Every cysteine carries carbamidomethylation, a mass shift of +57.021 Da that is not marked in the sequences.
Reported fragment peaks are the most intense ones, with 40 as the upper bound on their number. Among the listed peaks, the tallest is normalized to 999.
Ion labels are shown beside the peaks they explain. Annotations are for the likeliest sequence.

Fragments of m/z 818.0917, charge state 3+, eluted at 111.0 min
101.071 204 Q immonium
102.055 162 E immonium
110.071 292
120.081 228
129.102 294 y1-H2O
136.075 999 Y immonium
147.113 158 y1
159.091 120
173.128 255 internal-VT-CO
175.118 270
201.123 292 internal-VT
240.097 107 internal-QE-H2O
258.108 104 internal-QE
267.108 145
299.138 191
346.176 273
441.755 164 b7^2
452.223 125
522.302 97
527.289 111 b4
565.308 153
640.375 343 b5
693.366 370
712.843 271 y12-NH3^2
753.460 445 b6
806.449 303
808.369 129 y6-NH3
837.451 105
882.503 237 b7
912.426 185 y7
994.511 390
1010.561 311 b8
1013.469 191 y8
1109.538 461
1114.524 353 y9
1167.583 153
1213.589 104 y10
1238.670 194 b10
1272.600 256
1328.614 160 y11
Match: RIQEIIEQLDVTTSEYEKEK at M+1 (probable, 90%)
Calculated monoisotopic mass: 2450.2540 Da
Backbone bonds with an ion: 11 of 19
From protein: 60 kDa heat shock protein, mitochondrial (HSPD1, P10809)
Order not shown by the fragments: R1-E4, S14-E19

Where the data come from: The sample derives from Homo sapiens. Conditions of this sample: method: strong cation exchange fractionation; extract: strong cation exchange peptide fraction; fraction: SCX fraction X. The proteins underwent trypsin digestion. For these spectra the fragmentation method was HCD.